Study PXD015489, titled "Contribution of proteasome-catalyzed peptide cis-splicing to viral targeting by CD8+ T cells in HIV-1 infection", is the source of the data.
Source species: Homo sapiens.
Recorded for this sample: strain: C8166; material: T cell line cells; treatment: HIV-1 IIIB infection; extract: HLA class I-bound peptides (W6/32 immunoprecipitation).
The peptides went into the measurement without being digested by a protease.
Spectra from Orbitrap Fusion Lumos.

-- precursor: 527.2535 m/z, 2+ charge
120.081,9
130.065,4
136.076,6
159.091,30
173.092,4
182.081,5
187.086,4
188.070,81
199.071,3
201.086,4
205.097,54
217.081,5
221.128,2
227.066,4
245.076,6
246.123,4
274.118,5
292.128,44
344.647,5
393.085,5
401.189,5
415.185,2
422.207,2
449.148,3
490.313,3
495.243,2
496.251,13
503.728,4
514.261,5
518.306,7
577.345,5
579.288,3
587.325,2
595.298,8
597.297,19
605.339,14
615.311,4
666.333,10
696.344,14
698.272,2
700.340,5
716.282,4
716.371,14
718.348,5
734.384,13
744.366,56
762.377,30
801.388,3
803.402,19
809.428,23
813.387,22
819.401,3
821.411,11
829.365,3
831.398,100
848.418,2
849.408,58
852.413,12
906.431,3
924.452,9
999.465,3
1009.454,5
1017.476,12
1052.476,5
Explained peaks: {"205.097": "y1", "292.128": "y2", "696.344": "y5", "809.428": "y6", "924.452": "y7", "245.076": "b2", "514.261": "b4", "615.311": "b5", "762.377": "b6", "849.408": "b7", "187.086": "y1-H2O", "274.118": "y2-H2O", "227.066": "b2-H2O", "496.251": "b4-H2O", "597.297": "b5-H2O", "744.366": "b6-H2O", "831.398": "b7-H2O", "217.081": "a2", "734.384": "a6", "821.411": "a7", "518.306": "internal-LRTF", "120.081": "immonium F", "159.091": "immonium W"}
Candidate sequences:
- EDLRTFSW (prob. 0.99)
Molecular formula: C48H68N12O15; Theoretical neutral mass: 1052.4927 Da; Precursor error: -0.2 ppm; Bond coverage: 7 of 7; Source protein: Ras GTPase-activating protein-binding protein 1 (G3BP1, Q13283); Precursor neutral mass: 1052.492 Da; Residues the ladder does not order: none